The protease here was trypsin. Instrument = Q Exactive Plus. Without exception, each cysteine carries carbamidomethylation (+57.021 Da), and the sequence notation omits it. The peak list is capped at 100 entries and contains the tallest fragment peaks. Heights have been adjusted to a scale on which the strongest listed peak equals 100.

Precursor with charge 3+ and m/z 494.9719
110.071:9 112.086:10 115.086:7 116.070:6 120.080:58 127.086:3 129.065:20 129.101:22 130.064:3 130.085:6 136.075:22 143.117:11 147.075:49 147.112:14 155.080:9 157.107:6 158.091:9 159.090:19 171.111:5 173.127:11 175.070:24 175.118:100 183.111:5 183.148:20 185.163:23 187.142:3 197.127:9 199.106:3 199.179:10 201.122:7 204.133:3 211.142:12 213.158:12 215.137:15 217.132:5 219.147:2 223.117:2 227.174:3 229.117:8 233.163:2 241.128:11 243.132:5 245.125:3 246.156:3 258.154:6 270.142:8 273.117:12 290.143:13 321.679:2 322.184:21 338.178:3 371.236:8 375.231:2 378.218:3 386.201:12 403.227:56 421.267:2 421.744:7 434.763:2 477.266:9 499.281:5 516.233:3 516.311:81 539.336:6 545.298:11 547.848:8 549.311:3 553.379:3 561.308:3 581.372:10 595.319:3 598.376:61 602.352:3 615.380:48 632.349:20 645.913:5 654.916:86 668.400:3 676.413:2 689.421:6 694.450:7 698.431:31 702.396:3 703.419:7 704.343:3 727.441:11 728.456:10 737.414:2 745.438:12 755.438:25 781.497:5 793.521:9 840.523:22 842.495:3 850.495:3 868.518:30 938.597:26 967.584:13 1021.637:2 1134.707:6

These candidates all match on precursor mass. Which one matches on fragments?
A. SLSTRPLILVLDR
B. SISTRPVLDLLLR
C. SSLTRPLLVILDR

Selected: C, SSLTRPLLVILDR. The counts of b and y ions that match are 16 for A, 8 for B and 19 for C.

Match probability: 0.99
Ions assigned:
| m/z | ion |
|---|---|
| 175.118 | y1 +R |
| 290.143 | y2 +D |
| 403.227 | y3 +L |
| 516.311 | y4 +I |
| 615.380 | y5 +V |
| 728.456 | y6 +L |
| 938.597 | y8 +PL |
| 547.848 | y9++ +R |
| 598.376 | y10++ +T |
| 654.916 | y11++ +L |
| 698.431 | y12++ +S |
| 175.070 | b2 +SS |
| 545.298 | b5 +LTR |
| 321.679 | b6++ +P |
| 755.438 | b7 +L |
| 378.218 | b7++ |
| 868.518 | b8 +L |
| 434.763 | b8++ |
| 967.584 | b9 +V |
| 157.107 | y1-H2O |
| 158.091 | y1-NH3 |
| 273.117 | y2-NH3 |
| 386.201 | y3-NH3 |
| 499.281 | y4-NH3 |
| 539.336 | y9-NH3++ |
| 645.913 | y11-H2O++ |
| 689.421 | y12-H2O++ |
| 270.142 | b3-H2O |
| 147.075 | a2 |
| 727.441 | a7 |
| 840.523 | a8 |
| 173.127 | int(SL-CO) |
| 183.111 | int(SL-H2O) |
| 183.148 | int(PL-CO) |
| 185.163 | int(LV-CO) |
| 187.142 | int(LT-CO) |
| 197.127 | int(LT-H2O) |
| 199.179 | int(LL-CO) |
| 201.122 | int(SL) |
| 211.142 | int(PL) |
| 213.158 | int(LV) |
| 215.137 | int(LT) |
| 227.174 | int(LL) |
| 229.117 | int(LD) |
| 258.154 | int(TR) |
| 371.236 | int(LTR) |
| 112.086 | immonium R-NH3 |